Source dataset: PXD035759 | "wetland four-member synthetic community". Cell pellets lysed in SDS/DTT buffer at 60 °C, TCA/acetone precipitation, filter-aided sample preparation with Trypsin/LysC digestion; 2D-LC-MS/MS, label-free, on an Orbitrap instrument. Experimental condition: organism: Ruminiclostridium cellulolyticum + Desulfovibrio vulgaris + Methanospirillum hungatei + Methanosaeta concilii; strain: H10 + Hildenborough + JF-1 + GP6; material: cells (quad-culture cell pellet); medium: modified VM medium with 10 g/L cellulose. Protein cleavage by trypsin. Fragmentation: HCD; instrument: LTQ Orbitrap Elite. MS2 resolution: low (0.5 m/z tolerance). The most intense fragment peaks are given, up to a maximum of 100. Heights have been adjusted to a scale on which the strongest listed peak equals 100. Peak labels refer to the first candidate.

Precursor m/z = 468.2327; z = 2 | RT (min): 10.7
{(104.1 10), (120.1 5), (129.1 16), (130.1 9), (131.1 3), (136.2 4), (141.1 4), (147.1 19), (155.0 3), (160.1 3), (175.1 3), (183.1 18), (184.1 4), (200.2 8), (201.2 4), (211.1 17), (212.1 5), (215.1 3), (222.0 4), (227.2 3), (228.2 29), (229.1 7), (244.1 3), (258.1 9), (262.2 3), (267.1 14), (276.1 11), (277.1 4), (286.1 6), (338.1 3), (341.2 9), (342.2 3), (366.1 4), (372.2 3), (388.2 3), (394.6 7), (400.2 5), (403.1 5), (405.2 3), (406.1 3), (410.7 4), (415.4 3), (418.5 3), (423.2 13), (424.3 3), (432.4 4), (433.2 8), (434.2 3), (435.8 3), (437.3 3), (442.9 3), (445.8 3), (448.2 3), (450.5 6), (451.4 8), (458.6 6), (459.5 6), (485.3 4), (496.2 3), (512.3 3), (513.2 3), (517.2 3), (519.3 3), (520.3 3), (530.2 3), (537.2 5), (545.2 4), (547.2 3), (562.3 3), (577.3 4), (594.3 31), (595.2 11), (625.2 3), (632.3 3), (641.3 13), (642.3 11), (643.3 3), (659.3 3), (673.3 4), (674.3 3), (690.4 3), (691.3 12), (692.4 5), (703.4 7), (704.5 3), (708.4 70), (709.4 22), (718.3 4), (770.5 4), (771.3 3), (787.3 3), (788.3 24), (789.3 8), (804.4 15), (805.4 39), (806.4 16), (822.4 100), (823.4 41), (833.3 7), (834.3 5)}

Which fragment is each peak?
mz,ion
147.1,y1
276.1,y2
423.2,y3
537.2,y4
594.3,y5
708.4,y6
822.4,y7
228.2,b2
513.2,b5
129.1,y1-H2O
258.1,y2-H2O
405.2,y3-H2O
519.3,y4-H2O
690.4,y6-H2O
691.3,y6-NH3
804.4,y7-H2O
805.4,y7-NH3
211.1,b2-NH3
496.2,b5-NH3
200.2,a2
120.1,Imm-F
424.3,y3 M+1
595.2,y5 M+1
692.4,y6-NH3 M+1
709.4,y6 M+1
806.4,y7-NH3 M+1
823.4,y7 M+1

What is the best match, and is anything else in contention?
#1 INNGNFEK, probability 0.99

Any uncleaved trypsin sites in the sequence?
None present.

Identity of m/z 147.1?
The signal at m/z 147.1 corresponds to y1, namely the last residue (K), charge 1+.

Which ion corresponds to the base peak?
The m/z 822.4 peak is y7, meaning the last 7 residues (NNGNFEK), charge 1+.

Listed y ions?
y1, y2, y3, y4, y5, y6 and y7.